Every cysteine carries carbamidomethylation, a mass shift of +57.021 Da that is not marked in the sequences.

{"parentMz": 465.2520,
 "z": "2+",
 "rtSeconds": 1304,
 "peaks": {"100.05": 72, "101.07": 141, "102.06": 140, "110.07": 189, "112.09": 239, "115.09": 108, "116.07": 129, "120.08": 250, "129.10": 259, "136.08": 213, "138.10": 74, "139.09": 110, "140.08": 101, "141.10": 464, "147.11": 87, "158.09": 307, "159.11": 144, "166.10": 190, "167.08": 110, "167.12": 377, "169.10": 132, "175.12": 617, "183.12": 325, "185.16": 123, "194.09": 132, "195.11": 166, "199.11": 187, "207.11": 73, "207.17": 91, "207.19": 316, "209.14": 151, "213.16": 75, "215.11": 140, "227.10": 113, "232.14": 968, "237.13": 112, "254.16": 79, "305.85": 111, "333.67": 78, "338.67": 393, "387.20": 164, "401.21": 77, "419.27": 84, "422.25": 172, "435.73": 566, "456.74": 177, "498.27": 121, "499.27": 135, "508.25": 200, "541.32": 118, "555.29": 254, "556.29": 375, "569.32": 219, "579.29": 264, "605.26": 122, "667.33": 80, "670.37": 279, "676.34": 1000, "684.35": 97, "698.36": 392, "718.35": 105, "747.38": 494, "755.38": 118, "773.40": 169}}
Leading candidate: (+26.02)-RAPAFEGR [0.90]
Modified residues: an acetaldehyde adduct on the N-terminus
Calculated monoisotopic mass: 928.4879 Da
Explained intensity: 56%
Backbone bonds with an ion: 7 of 7
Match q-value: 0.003
Species: Homo sapiens
Labelled peaks: 102.06 is immonium E; 112.09 is immonium R-NH3; 120.08 is immonium F; 141.10 is internal AP-CO; 158.09 is y1-NH3+; 169.10 is internal AP; 175.12 is y1+; 183.12 is b1+; 215.11 is y2-NH3+; 232.14 is y2+; 237.13 is b2-NH3+; 254.16 is b2+; 338.67 is y6++; 387.20 is internal APAF; 422.25 is b4+; 456.74 is precursor-NH3++; 508.25 is y4+; 541.32 is a5+; 569.32 is b5+; 579.29 is y5+; 670.37 is a6+; 676.34 is y6+; 698.36 is b6+; 747.38 is y7+; 755.38 is b7+

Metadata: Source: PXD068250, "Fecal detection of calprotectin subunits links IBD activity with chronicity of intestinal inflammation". The analysed material came from Homo sapiens. The digestion used trypsin. Mass spectrometer: Orbitrap Eclipse. Fragmentation method: HCD.